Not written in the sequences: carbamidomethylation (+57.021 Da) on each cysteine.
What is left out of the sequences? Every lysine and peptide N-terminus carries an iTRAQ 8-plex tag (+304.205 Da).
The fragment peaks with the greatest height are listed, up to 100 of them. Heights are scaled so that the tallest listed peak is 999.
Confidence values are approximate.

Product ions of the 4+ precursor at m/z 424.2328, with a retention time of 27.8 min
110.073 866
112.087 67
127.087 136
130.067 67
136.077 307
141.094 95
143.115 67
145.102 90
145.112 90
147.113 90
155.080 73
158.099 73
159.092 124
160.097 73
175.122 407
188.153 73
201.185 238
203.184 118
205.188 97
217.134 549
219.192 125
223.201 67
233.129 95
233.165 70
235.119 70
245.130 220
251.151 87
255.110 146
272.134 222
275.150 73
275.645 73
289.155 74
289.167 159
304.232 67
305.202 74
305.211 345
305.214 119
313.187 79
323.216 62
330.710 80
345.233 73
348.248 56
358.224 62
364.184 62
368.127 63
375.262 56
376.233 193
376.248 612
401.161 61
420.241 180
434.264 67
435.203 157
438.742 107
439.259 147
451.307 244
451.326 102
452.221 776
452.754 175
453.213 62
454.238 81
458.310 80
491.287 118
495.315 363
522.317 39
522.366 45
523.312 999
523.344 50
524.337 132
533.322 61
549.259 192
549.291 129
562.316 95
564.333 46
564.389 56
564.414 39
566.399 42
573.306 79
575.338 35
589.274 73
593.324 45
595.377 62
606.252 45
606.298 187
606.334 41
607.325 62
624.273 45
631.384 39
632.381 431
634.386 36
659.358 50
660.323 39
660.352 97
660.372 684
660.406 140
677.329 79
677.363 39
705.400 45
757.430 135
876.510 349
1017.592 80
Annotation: 110.07 imm(H); 112.09 imm(R-NH3); 127.09 int GP-CO; 136.08 imm(Y); 155.08 int GP; 175.12 y1; 217.13 int PF-CO; 235.12 int HP; 245.13 int PF; 272.13 y2-NH3; 289.17 y2; 305.21 whole tag; 376.25 b1; 435.20 y3-NH3; 452.22 y3; 452.75 b5^2; 495.32 a2; 523.31 b2; 589.27 y5-NH3; 606.30 y5; 632.38 a3; 660.32 y6-NH3; 660.37 b3; 677.33 y6; 757.43 b4; 1017.59 b6
Top hit: AFHPFIAGPYNR [near certain, 99%]
Formula: C74[13C]7H116N21[15N]O18; Matched intensity: 56%; Backbone bonds with an ion: 10 of 11; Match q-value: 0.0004; Protein: Vigilin (HDLBP, A0ABI7XHM9); Protein positions: 232-243; Residues the ladder does not order: G8-P9

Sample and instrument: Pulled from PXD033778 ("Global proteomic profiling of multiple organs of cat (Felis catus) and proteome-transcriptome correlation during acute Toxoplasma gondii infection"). organism=Felis catus. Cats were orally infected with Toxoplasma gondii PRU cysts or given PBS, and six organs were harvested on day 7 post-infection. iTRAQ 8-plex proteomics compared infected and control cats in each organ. Sample details: time: 7 days post-infection. Protease: trypsin. The instrument was TripleTOF 5600.